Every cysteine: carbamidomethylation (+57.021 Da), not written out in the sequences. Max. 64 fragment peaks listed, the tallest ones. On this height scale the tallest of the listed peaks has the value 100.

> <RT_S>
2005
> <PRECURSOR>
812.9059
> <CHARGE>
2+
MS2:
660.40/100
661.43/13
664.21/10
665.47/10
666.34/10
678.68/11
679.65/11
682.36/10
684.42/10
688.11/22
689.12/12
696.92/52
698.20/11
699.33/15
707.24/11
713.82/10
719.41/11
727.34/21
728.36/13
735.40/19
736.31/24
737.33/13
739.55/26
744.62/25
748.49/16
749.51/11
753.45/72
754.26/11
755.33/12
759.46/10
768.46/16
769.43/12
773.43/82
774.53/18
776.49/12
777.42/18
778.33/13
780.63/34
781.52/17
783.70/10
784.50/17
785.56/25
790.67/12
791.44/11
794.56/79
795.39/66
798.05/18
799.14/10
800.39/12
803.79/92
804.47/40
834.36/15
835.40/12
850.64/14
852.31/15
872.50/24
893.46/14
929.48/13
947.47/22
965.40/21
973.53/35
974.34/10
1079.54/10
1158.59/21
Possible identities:
* YSTDGQTVLPLTSDK | strong
Modified residues: none; Molecular formula: C70H113N17O27; Calculated monoisotopic mass: 1623.7992 Da; Bond coverage: 5 of 14; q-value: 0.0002; Cleavage: one end was not made by the enzyme; Stretches of unproven order: Y1-D4, G5-Q6, P10-K15
Ions assigned: 660.40 = y6, 661.43 = y6 iso1, 736.31 = b7-NH3, 737.33 = b7-NH3 iso1, 773.43 = y7, 774.53 = y7 iso1, 803.79 = prec-H2O++, 834.36 = b8-H2O, 852.31 = b8, 872.50 = y8, 947.47 = b9-H2O, 965.40 = b9, 973.53 = y9, 974.34 = y9 iso1, 1158.59 = y11

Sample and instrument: Fragmentation: CID; instrument: Orbitrap Fusion ETD. MS2 resolution: low (0.5 m/z tolerance). These are synthetic peptides, not a digest.